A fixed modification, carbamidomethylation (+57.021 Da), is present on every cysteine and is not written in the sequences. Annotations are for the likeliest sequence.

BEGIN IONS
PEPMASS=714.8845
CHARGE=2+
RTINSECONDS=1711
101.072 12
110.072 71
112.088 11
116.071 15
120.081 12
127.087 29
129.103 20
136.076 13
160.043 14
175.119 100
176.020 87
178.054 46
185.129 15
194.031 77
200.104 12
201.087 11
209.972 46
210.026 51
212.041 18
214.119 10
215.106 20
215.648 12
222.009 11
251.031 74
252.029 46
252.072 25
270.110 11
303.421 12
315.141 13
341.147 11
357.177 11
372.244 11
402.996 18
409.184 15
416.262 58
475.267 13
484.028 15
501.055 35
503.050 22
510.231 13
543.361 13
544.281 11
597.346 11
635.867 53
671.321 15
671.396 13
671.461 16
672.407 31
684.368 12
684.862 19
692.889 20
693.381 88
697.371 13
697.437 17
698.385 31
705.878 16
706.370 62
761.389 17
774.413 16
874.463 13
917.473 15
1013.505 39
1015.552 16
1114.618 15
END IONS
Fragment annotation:
imm(Q): 101.072
imm(R-NH3): 112.088
y1: 175.119
b2: 315.141
int(DIQ): 357.177
y3: 416.262
y12 2+: 635.867
p-H2O 2+: 705.878
p-NH3 2+: 706.370
y7: 774.413
b10: 1013.505
y10: 1015.552
y11: 1114.618
Likeliest peptide: (+43.01)-DRVAAVTAADIQR
How sure: 70%
Precursor neutral mass: 1427.754 Da

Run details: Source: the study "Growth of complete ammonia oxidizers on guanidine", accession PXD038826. The specimen is from Candidatus Nitrospira inopinata. Proteomics of the comammox bacterium Nitrospira inopinata grown on guanidine or ammonium as sole substrate. The design compares protein expression between the two substrate treatments, with replicate cultures. Digestion protease: trypsin. Acquisition details: instrument Q Exactive HF, fragmentation HCD.